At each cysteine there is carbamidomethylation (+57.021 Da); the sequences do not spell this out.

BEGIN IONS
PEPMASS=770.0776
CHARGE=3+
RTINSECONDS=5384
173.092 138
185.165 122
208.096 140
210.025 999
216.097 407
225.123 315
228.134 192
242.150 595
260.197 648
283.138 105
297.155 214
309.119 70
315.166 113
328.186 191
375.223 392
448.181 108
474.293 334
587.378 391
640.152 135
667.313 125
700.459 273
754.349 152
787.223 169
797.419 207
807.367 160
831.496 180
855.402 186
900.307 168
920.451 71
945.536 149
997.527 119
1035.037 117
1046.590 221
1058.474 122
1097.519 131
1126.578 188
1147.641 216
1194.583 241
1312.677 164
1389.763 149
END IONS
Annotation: [(216.097, "int. QS"), (225.123, "b2-NH3"), (242.150, "b2"), (260.197, "y2"), (328.186, "int. IVD"), (375.223, "y3"), (474.293, "y4"), (587.378, "y5"), (700.459, "y6"), (831.496, "y7"), (945.536, "y8"), (1046.590, "y9"), (1147.641, "y10"), (1389.763, "y12")]
Likeliest peptide: LQSQYNGKELTTNMIIVDLK (prob. 0.99)
Modifications: none
Formula: C101H170N26O33S
Monoisotopic mass: 2307.2144 Da
Mass error: -1.5 ppm
Cleavages seen: 11 of 19
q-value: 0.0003
Precursor neutral mass: 2307.211 Da
Probably co-isolated: VQSVETVGSLYVMK (2+, m/z 770.41): b2 228.134, b3 315.166, y7 797.419, y10 1126.578, y12 1312.677

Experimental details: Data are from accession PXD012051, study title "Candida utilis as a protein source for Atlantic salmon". Sample source (organism): Salmo salar. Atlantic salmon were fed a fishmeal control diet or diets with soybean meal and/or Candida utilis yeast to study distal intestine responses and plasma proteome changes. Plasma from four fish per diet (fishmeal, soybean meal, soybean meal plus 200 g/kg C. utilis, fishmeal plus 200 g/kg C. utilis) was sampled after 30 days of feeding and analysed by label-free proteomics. Sample details: material: blood plasma. Enzymatic digestion was performed using trypsin. MS/MS acquired on Q Exactive.